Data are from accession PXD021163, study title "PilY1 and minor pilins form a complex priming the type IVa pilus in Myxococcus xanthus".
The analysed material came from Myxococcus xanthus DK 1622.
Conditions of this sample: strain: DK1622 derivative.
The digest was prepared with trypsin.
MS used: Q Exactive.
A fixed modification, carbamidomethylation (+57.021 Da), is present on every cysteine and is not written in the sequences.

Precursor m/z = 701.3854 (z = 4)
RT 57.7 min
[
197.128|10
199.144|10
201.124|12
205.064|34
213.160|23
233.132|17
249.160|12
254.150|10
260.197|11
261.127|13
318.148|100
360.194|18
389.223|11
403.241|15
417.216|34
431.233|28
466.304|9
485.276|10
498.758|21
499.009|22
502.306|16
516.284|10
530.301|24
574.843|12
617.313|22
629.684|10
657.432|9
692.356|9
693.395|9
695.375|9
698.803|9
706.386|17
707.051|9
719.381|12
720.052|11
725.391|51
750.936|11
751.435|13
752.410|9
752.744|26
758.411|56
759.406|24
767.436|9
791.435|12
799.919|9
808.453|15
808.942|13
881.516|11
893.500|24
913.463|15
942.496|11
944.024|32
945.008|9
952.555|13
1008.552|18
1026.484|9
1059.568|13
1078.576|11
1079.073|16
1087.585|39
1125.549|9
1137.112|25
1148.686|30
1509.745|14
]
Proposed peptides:
* IGM[Oxidation]LVVGTETGIDHSKPVASHVQGLLK: confident, 99%
PTMs: oxidation on M3 | Order not shown by the fragments: I1-M3, G11-I12, H14-K16, P17-V18, S20-H21, V22-L25, L26-K27
Assignments:
197.13 → internal PV
199.14 → internal VV
205.06 → internal GM[Oxidation]
213.16 → internal LV
233.13 → internal M[Oxidation]L-CO
254.15 → b(3)-CH4SO
260.20 → y(2)
261.13 → internal M[Oxidation]L
318.15 → b(3)
360.19 → internal M[Oxidation]LV
403.24 → a(4)
417.22 → internal GM[Oxidation]LV
431.23 → b(4)
466.30 → b(5)-CH4SO
502.31 → a(5)
530.30 → b(5)
574.84 → y(11)++
629.68 → y(18)+++
657.43 → y(6)
706.39 → y(20)+++
725.39 → y(21)+++
750.94 → y(14)++
751.44 → y(14)++ 13C
758.41 → y(22)+++
791.44 → y(23)+++
808.45 → y(15)++
881.52 → y(8)
893.50 → y(17)++
944.02 → y(18)++
952.56 → y(9)
1008.55 → y(19)++
1078.58 → y(21)-H2O++
1079.07 → y(21)-NH3++
1087.59 → y(21)++
1137.11 → y(22)++
1148.69 → y(11)